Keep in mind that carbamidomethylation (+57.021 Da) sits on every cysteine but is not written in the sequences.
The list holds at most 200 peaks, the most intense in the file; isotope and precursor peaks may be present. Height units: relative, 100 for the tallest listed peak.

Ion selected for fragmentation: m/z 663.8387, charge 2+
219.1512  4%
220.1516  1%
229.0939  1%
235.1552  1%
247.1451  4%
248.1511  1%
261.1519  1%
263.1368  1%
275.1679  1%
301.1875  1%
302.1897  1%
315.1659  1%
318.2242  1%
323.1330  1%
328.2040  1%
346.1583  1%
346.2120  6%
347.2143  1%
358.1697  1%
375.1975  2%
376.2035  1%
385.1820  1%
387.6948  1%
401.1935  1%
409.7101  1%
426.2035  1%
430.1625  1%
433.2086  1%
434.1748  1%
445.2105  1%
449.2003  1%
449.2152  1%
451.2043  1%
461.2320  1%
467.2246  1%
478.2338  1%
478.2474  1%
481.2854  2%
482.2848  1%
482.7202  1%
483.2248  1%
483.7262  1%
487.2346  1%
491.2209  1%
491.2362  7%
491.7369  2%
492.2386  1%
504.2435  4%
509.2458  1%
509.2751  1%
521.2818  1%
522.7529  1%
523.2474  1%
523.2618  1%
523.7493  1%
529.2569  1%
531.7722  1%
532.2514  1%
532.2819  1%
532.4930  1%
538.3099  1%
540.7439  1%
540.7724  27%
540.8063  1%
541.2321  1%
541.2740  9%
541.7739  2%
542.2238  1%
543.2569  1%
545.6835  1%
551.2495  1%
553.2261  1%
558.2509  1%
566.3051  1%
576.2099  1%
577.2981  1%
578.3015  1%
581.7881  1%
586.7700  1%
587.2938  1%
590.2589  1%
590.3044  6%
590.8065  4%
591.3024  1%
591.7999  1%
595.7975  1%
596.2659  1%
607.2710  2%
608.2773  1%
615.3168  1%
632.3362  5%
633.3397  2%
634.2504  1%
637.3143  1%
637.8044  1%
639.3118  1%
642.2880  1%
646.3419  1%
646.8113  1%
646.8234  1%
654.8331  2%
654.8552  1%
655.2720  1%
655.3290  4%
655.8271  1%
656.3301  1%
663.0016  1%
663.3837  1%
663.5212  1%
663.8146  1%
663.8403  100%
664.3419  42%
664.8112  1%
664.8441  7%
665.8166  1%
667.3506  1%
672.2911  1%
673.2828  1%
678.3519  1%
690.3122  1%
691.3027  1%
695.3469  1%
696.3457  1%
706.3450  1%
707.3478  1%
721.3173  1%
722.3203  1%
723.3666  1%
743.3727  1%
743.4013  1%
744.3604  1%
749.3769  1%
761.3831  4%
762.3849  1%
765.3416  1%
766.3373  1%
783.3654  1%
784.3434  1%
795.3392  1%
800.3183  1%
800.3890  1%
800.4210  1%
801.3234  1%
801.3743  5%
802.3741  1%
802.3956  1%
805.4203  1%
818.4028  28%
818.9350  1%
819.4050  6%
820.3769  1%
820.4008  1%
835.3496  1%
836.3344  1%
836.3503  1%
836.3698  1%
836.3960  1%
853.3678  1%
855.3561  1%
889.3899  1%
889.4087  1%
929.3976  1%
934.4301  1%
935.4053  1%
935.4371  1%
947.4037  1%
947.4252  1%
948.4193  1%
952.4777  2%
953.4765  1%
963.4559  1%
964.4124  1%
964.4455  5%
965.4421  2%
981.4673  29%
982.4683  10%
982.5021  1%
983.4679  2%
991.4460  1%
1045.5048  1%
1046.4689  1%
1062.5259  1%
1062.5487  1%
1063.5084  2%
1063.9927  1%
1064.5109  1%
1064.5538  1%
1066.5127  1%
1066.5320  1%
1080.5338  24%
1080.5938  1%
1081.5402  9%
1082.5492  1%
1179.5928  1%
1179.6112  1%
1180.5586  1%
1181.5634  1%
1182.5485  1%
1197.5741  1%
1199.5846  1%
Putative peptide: FVVYGEKENNK
Estimated confidence: almost certain, 99%
Chemical formula: C60H91N15O19 | Calculated monoisotopic mass: 1325.6616 Da | Mass error: +1.0 ppm | Cleavages seen: 10 of 10
Fragment ions:
* 261.15 = y2
* 375.20 = y3
* 504.24 = y4
* 632.34 = y5
* 761.38 = y6
* 818.40 = y7
* 409.71 = y7^2+
* 981.47 = y8
* 491.24 = y8^2+
* 1080.53 = y9
* 540.77 = y9^2+
* 1179.61 = y10
* 590.30 = y10^2+
* 247.15 = b2
* 346.21 = b3
* 509.28 = b4
* 566.31 = b5
* 695.35 = b6
* 952.48 = b8
* 1066.51 = b9
* 1180.56 = b10
* 358.17 = y3-NH3
* 615.32 = y5-NH3
* 743.37 = y6-H2O
* 744.36 = y6-NH3
* 800.39 = y7-H2O
* 801.37 = y7-NH3
* 401.19 = y7-NH3^2+
* 963.46 = y8-H2O
* 964.45 = y8-NH3
* 482.72 = y8-NH3^2+
* 1062.53 = y9-H2O
* 1063.51 = y9-NH3
* 531.77 = y9-H2O^2+
* 532.25 = y9-NH3^2+
* 328.20 = b3-H2O
* 805.42 = b7-H2O
* 581.79 = b10-H2O^2+
* 219.15 = a2
* 318.22 = a3
* 481.29 = a4
* 667.35 = a6
* 654.83 = precursor-H2O^2+
* 655.33 = precursor-NH3^2+
* 663.84 = precursor^2+
* 229.09 = internal-NN
* 315.17 = internal-GEK
* 449.20 = internal-VYGE
* 478.23 = internal-YGEK
* 248.15 = b2 iso1
* 347.21 = b3 iso1
* 376.20 = y3 iso1
* 482.28 = a4 iso1
* 491.74 = y8^2+ iso1
* 492.24 = y8^2+ iso2
* 541.27 = y9^2+ iso1
* 541.77 = y9^2+ iso2
* 590.81 = y10^2+ iso1
* 591.30 = y10^2+ iso2
* 591.80 = y10^2+ iso3
* 633.34 = y5 iso1
* 655.83 = precursor-NH3^2+ iso1
* 656.33 = precursor-NH3^2+ iso2
* 664.34 = precursor^2+ iso1
* 664.84 = precursor^2+ iso2
* 696.35 = b6 iso1
* 762.38 = y6 iso1
* 802.37 = y7-NH3 iso1
* 819.41 = y7 iso1
* 953.48 = b8 iso1
* 965.44 = y8-NH3 iso1
* 982.47 = y8 iso1
* 983.47 = y8 iso2
* 1064.51 = y9-NH3 iso1
* 1081.54 = y9 iso1
* 1082.55 = y9 iso2
* 1181.56 = b10 iso1

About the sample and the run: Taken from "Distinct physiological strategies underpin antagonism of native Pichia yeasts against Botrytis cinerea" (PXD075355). Species in the dataset: Pichia kudriavzevii and Pichia kluyveri. Sample details: material: cells from culture; treatment: mono-culture. The digesting enzyme was trypsin. Spectra were acquired on timsTOF Pro.